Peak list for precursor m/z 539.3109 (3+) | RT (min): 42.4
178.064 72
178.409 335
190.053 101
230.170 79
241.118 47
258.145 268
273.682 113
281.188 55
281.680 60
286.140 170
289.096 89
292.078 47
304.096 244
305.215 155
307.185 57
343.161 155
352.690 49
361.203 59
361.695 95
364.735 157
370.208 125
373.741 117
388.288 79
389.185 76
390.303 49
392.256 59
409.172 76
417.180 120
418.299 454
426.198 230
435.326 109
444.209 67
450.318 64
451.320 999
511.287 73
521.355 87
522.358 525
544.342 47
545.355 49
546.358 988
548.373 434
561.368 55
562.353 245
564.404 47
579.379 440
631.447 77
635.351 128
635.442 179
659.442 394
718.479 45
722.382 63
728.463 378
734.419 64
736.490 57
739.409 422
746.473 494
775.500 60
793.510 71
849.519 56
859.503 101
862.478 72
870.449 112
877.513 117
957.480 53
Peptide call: [+304.2071]-LQISMC[+57.0215]QK[+304.2071], confident, 99%
PTMs: a TMTpro tag on the N-terminus, carbamidomethylation on C6 and a TMTpro tag on K8
Monoisotopic mass: 1614.9083 Da
Intensity explained: 56%
Protein's organism: Homo sapiens
Observed mass: 1614.911 Da
Stretches of unproven order: none
Fragment ions: 281.680 y2-NH3 2+, 289.096 int. C[+57.0215]Q, 292.078 int. MC[+57.0215], 305.215 intact tag, 361.695 y3-NH3 2+, 370.208 y3 2+, 390.303 a1, 418.299 b1, 451.320 y1, 546.358 b2, 561.368 y2-H2O, 562.353 y2-NH3, 579.379 y2, 631.447 a3, 659.442 b3, 718.479 a4, 722.382 y3-NH3, 728.463 b4-H2O, 739.409 y3, 746.473 b4, 849.519 a5, 859.503 b5-H2O, 870.449 y4, 877.513 b5, 957.480 y5

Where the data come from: The sample was obtained from Homo sapiens. Experimental condition: strain: HCT116; material: cell lysate; extract: soluble fraction after 48-58 °C heat gradient; multiplexed treatments: water control, O-acetyl-ADP-ribose, ADP-ribose, nicotinamide, NAD, AMP (1 mM each). Digestion: trypsin. Mass spectrometer Orbitrap Fusion Lumos, fragmentation HCD.